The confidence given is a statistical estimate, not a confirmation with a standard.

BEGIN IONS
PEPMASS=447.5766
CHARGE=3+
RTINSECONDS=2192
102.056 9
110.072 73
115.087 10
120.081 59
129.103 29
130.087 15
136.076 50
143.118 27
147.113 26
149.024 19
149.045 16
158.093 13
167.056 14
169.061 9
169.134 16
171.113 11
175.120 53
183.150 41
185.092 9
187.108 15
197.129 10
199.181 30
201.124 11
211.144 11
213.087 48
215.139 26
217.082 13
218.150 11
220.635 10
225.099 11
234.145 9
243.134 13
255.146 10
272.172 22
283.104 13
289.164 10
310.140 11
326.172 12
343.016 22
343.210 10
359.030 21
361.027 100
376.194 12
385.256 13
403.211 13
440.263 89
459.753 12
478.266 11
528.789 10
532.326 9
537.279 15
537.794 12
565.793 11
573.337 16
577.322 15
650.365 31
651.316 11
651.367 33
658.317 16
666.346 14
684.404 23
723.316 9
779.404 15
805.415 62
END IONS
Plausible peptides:
#1 IPPDLPMHPAPR | 99%
Modified residues: none
Formula: C61H97N17O15S
Monoisotopic mass: 1339.7071 Da
Error: +0.7 ppm
Share of listed intensity explained: 35%
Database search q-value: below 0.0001
Residues whose order the peaks leave open: I1-P2, P3-D4, P6-M7
Assignments: 175.120 -> y1 +R, 272.172 -> y2 +P, 343.210 -> y3 +A, 440.263 -> y4 +P, 220.635 -> y4++, 577.322 -> y5 +H, 289.164 -> y5++, 805.415 -> y7 +PM, 403.211 -> y7++, 459.753 -> y8++ +L, 565.793 -> y10++ +PD, 211.144 -> b2 +IP, 158.093 -> y1-NH3, 255.146 -> y2-NH3, 183.150 -> a2, 310.140 -> internal-PPD, 326.172 -> internal-PDL, 651.316 -> internal-PPDLPM, 110.072 -> imm. H

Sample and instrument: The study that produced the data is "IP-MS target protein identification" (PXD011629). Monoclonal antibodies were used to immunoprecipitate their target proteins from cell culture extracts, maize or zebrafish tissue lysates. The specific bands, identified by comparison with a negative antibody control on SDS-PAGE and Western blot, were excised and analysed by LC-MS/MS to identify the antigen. Experimental condition: material: SDS-PAGE gel band of immunoprecipitate; treatment: immunoprecipitation with monoclonal antibody; extract: antibody pull-down, in-gel digest. Enzyme: trypsin. Method used for fragmentation: HCD.